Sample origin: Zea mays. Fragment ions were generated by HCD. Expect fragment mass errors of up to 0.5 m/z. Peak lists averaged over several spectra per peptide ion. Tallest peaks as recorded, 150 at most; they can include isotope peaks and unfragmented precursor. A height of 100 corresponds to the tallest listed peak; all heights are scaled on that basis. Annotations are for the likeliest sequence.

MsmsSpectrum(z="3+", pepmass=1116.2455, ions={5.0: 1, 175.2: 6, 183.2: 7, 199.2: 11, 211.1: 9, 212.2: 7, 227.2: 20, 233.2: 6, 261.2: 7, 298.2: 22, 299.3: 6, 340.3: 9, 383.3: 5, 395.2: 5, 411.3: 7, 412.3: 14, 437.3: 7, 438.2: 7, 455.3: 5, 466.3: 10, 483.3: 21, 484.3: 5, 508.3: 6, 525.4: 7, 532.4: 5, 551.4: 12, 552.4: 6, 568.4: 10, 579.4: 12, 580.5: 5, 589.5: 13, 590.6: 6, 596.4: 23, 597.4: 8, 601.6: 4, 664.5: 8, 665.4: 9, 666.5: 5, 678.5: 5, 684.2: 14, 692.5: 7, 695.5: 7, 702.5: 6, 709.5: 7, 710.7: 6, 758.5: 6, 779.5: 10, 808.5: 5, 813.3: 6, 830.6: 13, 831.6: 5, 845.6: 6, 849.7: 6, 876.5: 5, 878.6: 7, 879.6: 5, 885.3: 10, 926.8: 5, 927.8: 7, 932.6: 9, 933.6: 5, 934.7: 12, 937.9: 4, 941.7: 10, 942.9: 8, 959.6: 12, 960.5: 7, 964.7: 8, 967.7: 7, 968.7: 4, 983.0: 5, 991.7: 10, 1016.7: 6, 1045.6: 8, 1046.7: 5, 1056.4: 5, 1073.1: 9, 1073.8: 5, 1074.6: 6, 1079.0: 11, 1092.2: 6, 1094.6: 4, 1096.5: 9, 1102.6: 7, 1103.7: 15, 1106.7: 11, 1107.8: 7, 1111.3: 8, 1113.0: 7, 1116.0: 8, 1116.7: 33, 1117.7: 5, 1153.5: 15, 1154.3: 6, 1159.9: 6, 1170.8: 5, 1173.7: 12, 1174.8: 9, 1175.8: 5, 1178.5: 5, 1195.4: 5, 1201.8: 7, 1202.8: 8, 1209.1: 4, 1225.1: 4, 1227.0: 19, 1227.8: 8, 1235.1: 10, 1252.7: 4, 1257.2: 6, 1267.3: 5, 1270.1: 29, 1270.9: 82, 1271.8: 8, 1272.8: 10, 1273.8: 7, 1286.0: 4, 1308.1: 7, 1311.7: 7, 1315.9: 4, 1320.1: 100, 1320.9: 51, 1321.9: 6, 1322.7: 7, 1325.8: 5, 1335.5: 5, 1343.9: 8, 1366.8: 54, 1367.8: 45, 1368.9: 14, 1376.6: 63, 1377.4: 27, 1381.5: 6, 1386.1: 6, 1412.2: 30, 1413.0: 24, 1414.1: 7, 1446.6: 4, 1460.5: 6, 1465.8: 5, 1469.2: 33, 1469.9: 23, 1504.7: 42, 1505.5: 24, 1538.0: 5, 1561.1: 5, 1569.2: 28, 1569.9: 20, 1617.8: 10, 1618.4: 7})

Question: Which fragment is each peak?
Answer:
175.2  y1
532.4  y4
589.5  y5
702.5  y6
830.6  y7
959.6  y8
1106.7  y9
1366.8  y11
684.2  y11²⁺
1096.5  y19²⁺
1153.5  y20²⁺
1227.0  y21²⁺
1320.1  y23²⁺
1376.6  y24²⁺
1412.2  y25²⁺
1469.2  y26²⁺
1504.7  y27²⁺
1569.2  y28²⁺
1617.8  y29²⁺
1079.0  y29³⁺
211.1  b2
340.3  b3
411.3  b4
525.4  b5
596.4  b6
709.5  b7
808.5  b8
508.3  b5-NH3
579.4  b6-NH3
692.5  b7-NH3
878.6  b9-NH3
932.6  b18-H2O²⁺
183.2  a2
568.4  a6
580.5  b6-NH3 M+1
590.6  y5 M+1
597.4  b6 M+1
831.6  y7 M+1
879.6  b9-NH3 M+1
960.5  y8 M+1
1107.8  y9 M+1
1367.8  y11 M+1

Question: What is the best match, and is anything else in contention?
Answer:
1. IPEANAIVSFNNRPASEAVPYFEQIGPLFR, 99%

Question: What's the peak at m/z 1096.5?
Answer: Assignment for m/z 1096.5: y19²⁺, i.e. the last 19 residues (NRPASEAVPYFEQIGPLFR), charge 2+.

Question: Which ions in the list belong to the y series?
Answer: y1, y4, y5, y6, y7, y8, y9, y11, y19, y20, y21, y23, y24, y25, y26, y27, y28 and y29.